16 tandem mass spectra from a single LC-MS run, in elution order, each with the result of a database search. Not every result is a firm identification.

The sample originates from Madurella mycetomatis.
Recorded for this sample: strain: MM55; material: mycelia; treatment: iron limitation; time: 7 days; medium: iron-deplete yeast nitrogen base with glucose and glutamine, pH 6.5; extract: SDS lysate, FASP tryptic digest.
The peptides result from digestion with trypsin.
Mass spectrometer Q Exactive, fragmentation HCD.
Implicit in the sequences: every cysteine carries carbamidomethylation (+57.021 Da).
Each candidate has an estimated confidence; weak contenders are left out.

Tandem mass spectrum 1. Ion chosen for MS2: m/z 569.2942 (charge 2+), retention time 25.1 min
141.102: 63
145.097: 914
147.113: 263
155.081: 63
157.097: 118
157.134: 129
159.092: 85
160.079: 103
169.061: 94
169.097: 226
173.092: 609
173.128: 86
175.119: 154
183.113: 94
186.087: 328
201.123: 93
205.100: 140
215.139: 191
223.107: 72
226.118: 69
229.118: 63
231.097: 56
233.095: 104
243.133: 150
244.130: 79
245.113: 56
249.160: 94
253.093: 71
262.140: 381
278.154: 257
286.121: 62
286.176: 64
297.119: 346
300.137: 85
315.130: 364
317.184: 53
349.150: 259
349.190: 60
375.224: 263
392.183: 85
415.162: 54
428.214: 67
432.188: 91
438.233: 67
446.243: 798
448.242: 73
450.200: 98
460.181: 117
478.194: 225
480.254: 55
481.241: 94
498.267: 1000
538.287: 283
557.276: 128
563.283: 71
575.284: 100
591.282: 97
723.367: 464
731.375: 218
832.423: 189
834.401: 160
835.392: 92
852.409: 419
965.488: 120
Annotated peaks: 147.11 = y1+ +K; 262.14 = y2+ +D; 375.22 = y3+ +I; 538.29 = y4+ +Y; 723.37 = y6+ +GQ; 852.41 = y7+ +E; 965.49 = y8+ +I; 173.09 = b2+ +TA; 286.18 = b3+ +I; 244.13 = y2-H2O+; 245.11 = y2-NH3+; 834.40 = y7-H2O+; 155.08 = b2-H2O+; 145.10 = a2+; 297.12 = int EGQ-H2O; 315.13 = int EGQ; 349.15 = int GQY; 392.18 = int YID; 428.21 = int IEGQ; 478.19 = int EGQY
Best match: TAIEGQYIDK [99%]

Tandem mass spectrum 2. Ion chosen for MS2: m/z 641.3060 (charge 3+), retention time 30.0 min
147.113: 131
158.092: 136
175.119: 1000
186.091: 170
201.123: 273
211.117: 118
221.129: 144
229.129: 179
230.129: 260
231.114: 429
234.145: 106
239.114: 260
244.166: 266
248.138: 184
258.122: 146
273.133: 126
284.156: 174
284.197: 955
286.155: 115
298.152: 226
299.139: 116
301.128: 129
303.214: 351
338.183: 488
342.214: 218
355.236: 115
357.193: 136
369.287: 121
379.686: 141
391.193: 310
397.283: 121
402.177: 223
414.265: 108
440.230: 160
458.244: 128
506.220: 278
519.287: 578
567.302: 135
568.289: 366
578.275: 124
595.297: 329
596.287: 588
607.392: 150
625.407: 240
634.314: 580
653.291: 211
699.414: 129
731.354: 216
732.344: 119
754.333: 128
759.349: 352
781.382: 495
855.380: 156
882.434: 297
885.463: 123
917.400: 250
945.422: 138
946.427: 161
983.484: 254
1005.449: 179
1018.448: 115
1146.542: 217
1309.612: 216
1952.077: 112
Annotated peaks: 147.11 = y1+ +K; 303.21 = y2+ +R; 519.29 = y4+ +TD; 634.31 = y5+ +D; 781.38 = y6+ +F; 391.19 = y6++; 882.43 = y7+ +T; 983.48 = y8+ +T; 1146.54 = y9+ +Y; 1309.61 = y10+ +Y; 258.12 = b2-H2O+; 357.19 = b3-H2O+; 458.24 = b4-H2O+; 595.30 = b5-H2O+; 596.29 = b5-NH3+; 298.15 = b5-H2O++; 759.35 = b6-NH3+; 379.69 = b6-H2O++; 248.14 = a2+; 338.18 = int VTH; 402.18 = int THY
Best match: QFVTHYYTTFDTDRK [99%]

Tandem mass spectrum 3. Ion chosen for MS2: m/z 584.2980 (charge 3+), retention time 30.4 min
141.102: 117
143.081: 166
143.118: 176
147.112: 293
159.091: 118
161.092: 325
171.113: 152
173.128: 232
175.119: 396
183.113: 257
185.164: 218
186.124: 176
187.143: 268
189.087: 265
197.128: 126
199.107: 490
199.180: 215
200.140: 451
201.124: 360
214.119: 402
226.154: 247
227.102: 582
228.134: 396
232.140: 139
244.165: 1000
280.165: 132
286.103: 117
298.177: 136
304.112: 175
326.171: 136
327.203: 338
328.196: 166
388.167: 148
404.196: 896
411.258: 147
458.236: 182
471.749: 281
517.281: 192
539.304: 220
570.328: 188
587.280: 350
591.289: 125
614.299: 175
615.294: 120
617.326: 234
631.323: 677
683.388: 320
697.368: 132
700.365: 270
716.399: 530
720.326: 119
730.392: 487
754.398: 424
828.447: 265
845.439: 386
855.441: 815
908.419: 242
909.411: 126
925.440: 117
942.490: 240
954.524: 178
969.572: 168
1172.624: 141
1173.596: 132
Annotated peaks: 147.11 = y1+ +K; 244.17 = y2+ +P; 404.20 = y3+ +C; 517.28 = y4+ +I; 631.32 = y5+ +N; 730.39 = y6+ +V; 1172.62 = y11+; 189.09 = b2+ +TS; 304.11 = b3+ +D; 908.42 = b9+; 226.15 = y2-H2O+; 614.30 = y5-NH3+; 286.10 = b3-H2O+; 161.09 = a2+; 327.20 = int IVN; 388.17 = int NIC
Best match: TSDFKGQSGIVNICPK [99%]

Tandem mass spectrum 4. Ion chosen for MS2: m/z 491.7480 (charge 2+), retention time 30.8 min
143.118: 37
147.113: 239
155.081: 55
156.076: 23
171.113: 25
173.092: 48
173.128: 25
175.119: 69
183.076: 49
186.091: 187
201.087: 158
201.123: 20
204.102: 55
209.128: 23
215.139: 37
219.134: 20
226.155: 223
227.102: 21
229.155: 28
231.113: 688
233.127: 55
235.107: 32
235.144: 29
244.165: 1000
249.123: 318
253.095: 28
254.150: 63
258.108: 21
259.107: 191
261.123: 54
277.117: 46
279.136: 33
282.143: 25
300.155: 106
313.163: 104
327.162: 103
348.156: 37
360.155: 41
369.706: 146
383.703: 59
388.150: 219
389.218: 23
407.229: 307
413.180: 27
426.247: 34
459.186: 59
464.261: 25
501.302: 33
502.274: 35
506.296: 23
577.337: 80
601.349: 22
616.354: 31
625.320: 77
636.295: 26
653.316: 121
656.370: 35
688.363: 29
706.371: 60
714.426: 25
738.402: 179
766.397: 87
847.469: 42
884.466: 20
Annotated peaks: 147.11 = y1+ +K; 244.17 = y2+ +P; 407.23 = y3+ +Y; 506.30 = y4+ +V; 577.34 = y5+ +A; 706.37 = y6+ +E; 277.12 = b2+ +EF; 226.16 = y2-H2O+; 389.22 = y3-H2O+; 688.36 = y6-H2O+; 259.11 = b2-H2O+; 388.15 = b3-H2O+; 459.19 = b4-H2O+; 249.12 = a2+; 143.12 = int AV-CO; 171.11 = int AV; 173.09 = int EA-CO; 183.08 = int EA-H2O; 201.09 = int EA; 233.13 = int YP-CO; 261.12 = int YP; 282.14 = int EAV-H2O; 300.16 = int EAV; 348.16 = int FEA
Best match: EFEAVYPK [99%]

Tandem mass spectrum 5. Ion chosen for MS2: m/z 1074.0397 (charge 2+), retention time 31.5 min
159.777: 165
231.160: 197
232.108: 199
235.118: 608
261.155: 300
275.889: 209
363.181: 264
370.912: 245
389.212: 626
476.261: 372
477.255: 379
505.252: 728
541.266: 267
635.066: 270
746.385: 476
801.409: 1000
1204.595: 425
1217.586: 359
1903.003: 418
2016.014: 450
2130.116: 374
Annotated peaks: 261.16 = y2+ +NK; 389.21 = y4+ +GA; 801.41 = y8+; 1217.59 = y12+; 505.25 = b6+; 746.39 = b8+ +IQ; 477.26 = a6+; 235.12 = int PH; 476.26 = int PHGAI
Best match: AAPHGAIQLAEASEPVTDGANK [90%]

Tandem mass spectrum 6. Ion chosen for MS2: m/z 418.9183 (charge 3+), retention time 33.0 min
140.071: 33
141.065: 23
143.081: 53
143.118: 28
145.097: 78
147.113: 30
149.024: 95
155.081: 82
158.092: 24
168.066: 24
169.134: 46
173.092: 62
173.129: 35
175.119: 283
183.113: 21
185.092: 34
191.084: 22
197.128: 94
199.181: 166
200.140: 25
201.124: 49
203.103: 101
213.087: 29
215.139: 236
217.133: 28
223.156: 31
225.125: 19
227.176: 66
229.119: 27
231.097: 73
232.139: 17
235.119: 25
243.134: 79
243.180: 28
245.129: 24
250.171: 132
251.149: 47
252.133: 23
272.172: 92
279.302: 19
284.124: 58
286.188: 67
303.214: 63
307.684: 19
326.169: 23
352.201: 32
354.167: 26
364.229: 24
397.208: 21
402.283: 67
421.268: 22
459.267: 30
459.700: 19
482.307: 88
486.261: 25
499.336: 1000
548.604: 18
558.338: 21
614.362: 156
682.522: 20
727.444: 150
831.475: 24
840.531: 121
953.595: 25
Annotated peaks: 175.12 = y1+ +R; 303.21 = y2+ +K; 402.28 = y3+ +V; 499.34 = y4+ +P; 250.17 = y4++; 614.36 = y5+ +D; 307.68 = y5++; 727.44 = y6+ +L; 364.23 = y6++; 840.53 = y7+ +L; 173.09 = b2+ +AT; 158.09 = y1-NH3+; 286.19 = y2-NH3+; 482.31 = y4-NH3+; 155.08 = b2-H2O+; 284.12 = b3-H2O+; 397.21 = b4-H2O+; 145.10 = a2+; 169.13 = int PV-CO; 185.09 = int DP-CO; 197.13 = int PV; 199.18 = int IL-CO; 201.12 = int LD-CO; 203.10 = int TE-CO; 213.09 = int DP; 215.14 = int EI-CO; 225.13 = int EI-H2O; 227.18 = int IL; 229.12 = int LD; 231.10 = int TE; 243.13 = int EI; 326.17 = int LDP
Best match: ATEILLDPVKR [99%]

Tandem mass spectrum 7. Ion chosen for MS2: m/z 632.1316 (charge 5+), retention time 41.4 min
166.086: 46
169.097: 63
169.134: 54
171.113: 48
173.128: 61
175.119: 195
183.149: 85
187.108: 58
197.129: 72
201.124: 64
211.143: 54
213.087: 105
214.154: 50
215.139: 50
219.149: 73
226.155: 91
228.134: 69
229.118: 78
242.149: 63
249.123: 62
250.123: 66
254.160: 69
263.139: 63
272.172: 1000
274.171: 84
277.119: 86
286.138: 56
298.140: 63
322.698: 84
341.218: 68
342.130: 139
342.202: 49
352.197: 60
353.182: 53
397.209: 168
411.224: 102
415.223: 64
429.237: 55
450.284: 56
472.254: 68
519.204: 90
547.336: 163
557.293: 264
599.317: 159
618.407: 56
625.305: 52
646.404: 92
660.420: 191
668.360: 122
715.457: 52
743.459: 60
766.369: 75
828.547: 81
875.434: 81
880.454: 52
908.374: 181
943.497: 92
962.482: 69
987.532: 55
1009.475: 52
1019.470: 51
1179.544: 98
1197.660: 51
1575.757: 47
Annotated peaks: 175.12 = y1+ +R; 272.17 = y2+ +P; 625.31 = y5+ +THD; 1179.54 = y10+; 211.14 = b2+ +LP; 660.42 = b6+; 1197.66 = b11+; 254.16 = y2-H2O+; 183.15 = a2+; 298.14 = int PAE; 342.13 = int PDE; 411.22 = int ELPA; 450.28 = int PRPV; 547.34 = int PPRPV; 646.40 = int PRPVPV; 668.36 = int PKAEEL
Best match: LPPRPVPVPDELPKAEELPAEQETHDPR [90%]

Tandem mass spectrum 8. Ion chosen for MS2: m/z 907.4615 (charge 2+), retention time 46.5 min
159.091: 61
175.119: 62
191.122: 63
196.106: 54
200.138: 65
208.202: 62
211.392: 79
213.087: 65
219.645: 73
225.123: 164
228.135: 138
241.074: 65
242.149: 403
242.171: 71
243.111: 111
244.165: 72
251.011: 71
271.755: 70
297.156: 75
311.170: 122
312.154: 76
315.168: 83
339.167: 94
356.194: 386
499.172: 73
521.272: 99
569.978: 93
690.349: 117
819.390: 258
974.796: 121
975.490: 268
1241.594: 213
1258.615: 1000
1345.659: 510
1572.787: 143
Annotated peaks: 175.12 = y1+ +R; 690.35 = y6+; 819.39 = y7+ +E; 975.49 = y9+ +GV; 1258.62 = y11+ +PW; 1345.66 = y12+ +S; 1572.79 = y14+ +NI; 242.15 = b2+ +LQ; 356.19 = b3+ +N; 1241.59 = y11-NH3+; 225.12 = b2-NH3+; 339.17 = b3-NH3+; 200.14 = int NI-CO; 228.14 = int NI; 243.11 = int QN; 297.16 = int NIS-H2O; 315.17 = int NIS; 159.09 = W immonium
Best match: LQNISPWGVETAQNTR [99%]

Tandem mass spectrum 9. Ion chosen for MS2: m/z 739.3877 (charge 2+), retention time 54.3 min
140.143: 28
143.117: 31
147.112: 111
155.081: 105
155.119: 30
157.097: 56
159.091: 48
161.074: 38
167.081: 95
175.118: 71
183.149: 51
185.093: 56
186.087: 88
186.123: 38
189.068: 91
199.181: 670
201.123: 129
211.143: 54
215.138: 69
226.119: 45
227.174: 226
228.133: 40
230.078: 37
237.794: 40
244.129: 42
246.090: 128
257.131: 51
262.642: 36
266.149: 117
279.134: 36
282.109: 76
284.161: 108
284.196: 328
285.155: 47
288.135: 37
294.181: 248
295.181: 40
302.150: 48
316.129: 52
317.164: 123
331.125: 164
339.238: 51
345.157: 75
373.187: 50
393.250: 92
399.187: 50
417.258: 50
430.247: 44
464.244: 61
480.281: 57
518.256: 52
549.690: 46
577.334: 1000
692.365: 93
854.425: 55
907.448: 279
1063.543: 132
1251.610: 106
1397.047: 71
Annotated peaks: 147.11 = y1+ +K; 294.18 = y2+ +F; 393.25 = y3+ +V; 480.28 = y4+ +S; 577.33 = y5+ +P; 692.37 = y6+ +D; 907.45 = y8+ +SQ; 1063.54 = y10+ +GV; 1251.61 = y12+ +GM; 227.17 = b2+ +LI; 284.20 = b3+ +G; 199.18 = a2+; 157.10 = int GV; 161.07 = int GM-CO; 167.08 = int PS-H2O; 185.09 = int PS; 189.07 = int GM; 226.12 = int GVS-H2O; 244.13 = int GVS; 246.09 = int GMG; 266.15 = int PSV-H2O; 284.16 = int PSV; 331.13 = int SQD; 345.16 = int GMGV; 399.19 = int DPSV
Best match: LIGMGVSQDPSVFK [99%]

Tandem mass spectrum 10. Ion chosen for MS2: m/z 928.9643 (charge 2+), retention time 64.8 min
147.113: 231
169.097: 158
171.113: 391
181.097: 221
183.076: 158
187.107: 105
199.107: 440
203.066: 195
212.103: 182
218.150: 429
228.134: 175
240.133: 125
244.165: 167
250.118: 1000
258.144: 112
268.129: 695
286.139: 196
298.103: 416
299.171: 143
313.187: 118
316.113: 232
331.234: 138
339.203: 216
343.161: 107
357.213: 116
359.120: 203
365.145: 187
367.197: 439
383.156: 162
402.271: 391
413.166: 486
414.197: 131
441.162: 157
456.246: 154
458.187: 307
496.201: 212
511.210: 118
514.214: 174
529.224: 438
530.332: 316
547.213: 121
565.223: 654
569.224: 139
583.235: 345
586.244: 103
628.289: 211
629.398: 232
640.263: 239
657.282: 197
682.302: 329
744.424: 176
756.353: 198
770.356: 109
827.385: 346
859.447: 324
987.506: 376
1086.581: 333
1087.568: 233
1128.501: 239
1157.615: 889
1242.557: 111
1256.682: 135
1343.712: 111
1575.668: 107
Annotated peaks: 147.11 = y1+ +K; 218.15 = y2+ +A; 331.23 = y3+ +I; 402.27 = y4+ +A; 530.33 = y5+ +Q; 629.40 = y6+ +V; 744.42 = y7+ +D; 859.45 = y8+ +D; 987.51 = y9+ +Q; 1086.58 = y10+ +V; 1157.62 = y11+ +A; 1256.68 = y12+ +V; 1343.71 = y13+ +S; 316.11 = b3+ +[Acetyl]-ASD; 413.17 = b4+ +P; 514.21 = b5+ +T; 183.08 = b2-H2O+; 298.10 = b3-H2O+; 496.20 = b5-H2O+; 583.24 = b6-H2O+; 682.30 = b7-H2O+; 240.13 = int SVA-H2O; 258.14 = int SVA; 268.13 = int PTS-H2O; 286.14 = int PTS; 299.17 = int AVQ; 313.19 = int QAI; 343.16 = int VQD; 357.21 = int SVAV; 359.12 = int QDD; 414.20 = int AVQD; 456.25 = int PTSVA; 458.19 = int VQDD
Best match: [Acetyl]-ASDPTSVAVQDDVQAIAK [99%]

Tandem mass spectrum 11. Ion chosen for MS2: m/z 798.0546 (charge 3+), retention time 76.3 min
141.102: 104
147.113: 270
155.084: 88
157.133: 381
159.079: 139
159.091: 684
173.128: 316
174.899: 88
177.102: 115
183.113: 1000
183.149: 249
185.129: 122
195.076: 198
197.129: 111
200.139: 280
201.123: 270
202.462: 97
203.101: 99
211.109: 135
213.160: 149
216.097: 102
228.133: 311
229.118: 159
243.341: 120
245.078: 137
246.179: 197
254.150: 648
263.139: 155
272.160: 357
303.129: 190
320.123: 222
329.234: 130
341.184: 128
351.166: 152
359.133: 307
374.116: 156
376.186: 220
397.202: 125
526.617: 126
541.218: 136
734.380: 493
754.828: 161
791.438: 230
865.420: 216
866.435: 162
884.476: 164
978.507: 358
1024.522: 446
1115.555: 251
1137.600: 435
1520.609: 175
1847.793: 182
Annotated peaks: 147.11 = y1+ +K; 246.18 = y2+ +V; 734.38 = y6+; 865.42 = y7+ +M; 978.51 = y8+ +L; 1115.56 = y9+ +H; 201.12 = b2+ +IS; 272.16 = b3+ +A; 183.11 = b2-H2O+; 254.15 = b3-H2O+; 173.13 = a2+; 157.13 = int AI-CO; 185.13 = int AI; 200.14 = int IN-CO; 216.10 = int SQ; 228.13 = int IN; 229.12 = int LD; 245.08 = int DE; 303.13 = int SQS; 374.12 = int DEE; 159.09 = W immonium
Best match: ISAINLDEEYEHLMSQSWVK [90%]

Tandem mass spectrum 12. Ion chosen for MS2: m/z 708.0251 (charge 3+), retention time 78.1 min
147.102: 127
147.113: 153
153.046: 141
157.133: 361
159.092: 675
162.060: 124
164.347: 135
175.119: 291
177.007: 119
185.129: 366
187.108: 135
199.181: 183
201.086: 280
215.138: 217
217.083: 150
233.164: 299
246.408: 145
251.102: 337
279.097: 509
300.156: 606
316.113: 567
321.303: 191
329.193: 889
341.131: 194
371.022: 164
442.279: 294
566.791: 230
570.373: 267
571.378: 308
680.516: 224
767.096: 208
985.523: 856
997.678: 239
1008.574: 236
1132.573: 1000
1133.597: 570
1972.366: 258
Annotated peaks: 175.12 = y1+ +R; 329.19 = y3+ +PG; 442.28 = y4+ +L; 570.37 = y5+ +K; 985.52 = y9+; 185.13 = b2+ +LA; 300.16 = b3+ +D; 157.13 = a2+; 201.09 = int AE; 251.10 = int DY-CO; 279.10 = int DY; 316.11 = int AED; 159.09 = W immonium
Best match: LADYIAEDVFGGWDKLPGR [90%]

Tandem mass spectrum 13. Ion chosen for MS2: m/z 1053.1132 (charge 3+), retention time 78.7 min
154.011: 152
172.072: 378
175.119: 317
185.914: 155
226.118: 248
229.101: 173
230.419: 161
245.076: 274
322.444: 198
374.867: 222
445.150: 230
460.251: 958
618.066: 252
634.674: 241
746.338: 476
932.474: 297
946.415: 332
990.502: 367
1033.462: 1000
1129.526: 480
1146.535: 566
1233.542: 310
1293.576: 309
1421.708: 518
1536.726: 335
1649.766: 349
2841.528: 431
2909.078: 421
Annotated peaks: 175.12 = y1+ +R; 460.25 = y4+ +GVE; 746.34 = y7+ +GND; 946.42 = y9+ +AE; 1033.46 = y10+ +S; 1146.54 = y11+ +L; 1421.71 = y13+ +KF; 1536.73 = y14+ +D; 172.07 = b2+ +NG; 1129.53 = y11-NH3+; 245.08 = int DE
Best match: NGMDEDDEGGMEIDLDKFLSAEGNDGVER [90%]

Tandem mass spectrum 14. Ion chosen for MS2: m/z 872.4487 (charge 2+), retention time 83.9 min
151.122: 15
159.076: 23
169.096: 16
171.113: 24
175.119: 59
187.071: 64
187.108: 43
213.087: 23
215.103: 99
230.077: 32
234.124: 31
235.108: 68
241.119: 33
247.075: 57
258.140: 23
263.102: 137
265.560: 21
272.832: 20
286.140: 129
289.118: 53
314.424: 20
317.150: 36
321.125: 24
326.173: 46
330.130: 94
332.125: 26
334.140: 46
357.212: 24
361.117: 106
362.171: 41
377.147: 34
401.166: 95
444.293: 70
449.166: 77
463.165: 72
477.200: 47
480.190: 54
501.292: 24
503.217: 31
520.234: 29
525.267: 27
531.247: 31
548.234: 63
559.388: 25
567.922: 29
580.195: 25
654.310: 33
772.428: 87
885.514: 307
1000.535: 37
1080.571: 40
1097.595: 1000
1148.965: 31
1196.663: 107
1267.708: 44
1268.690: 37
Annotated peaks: 175.12 = y1+ +R; 444.29 = y4+ +LGV; 772.43 = y7+ +AQE; 885.51 = y8+ +L; 1000.54 = y9+ +D; 1097.60 = y10+ +P; 1196.66 = y11+ +V; 1267.71 = y12+ +A; 263.10 = b2+ +FD; 362.17 = b3+ +V; 477.20 = b4+ +D; 548.23 = b5+ +A; 1080.57 = y10-NH3+; 235.11 = a2+; 159.08 = int DA-CO; 171.11 = int AV; 187.07 = int DA; 187.11 = int DV-CO; 213.09 = int PD; 215.10 = int DV; 286.14 = int VDA; 326.17 = int PDL; 330.13 = int DVD; 401.17 = int DVDA; 525.27 = int PDLAQ; 654.31 = int PDLAQE
Best match: FDVDAVPDLAQELGVR [99%]

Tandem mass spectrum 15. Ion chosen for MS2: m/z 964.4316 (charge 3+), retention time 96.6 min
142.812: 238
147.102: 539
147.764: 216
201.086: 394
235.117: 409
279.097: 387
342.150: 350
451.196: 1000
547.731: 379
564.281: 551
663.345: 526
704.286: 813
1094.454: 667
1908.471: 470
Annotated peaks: 451.20 = y4+; 564.28 = y5+ +L; 663.35 = y6+ +V; 1094.45 = b8+
Best match: YPEWDQQFENSAAEAAYDIVLGCSK [60%]; or something else [40%]

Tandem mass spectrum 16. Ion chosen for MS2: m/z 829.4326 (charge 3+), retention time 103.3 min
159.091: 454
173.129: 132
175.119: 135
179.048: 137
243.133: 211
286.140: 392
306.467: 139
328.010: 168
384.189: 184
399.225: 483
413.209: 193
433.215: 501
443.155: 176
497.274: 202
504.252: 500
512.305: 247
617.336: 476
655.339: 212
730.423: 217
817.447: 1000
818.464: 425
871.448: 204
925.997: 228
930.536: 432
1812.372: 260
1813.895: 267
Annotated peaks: 175.12 = y1+ +R; 433.22 = y4+ +GSN; 504.25 = y5+ +A; 617.34 = y6+ +L; 730.42 = y7+ +L; 817.45 = y8+ +S; 930.54 = y9+ +I; 871.45 = b9+; 173.13 = a2+; 384.19 = int PSAQ; 497.27 = int PSAQL; 159.09 = W immonium
Best match: LSSSPSAQLPSLDSWISLLAGSNR [90%]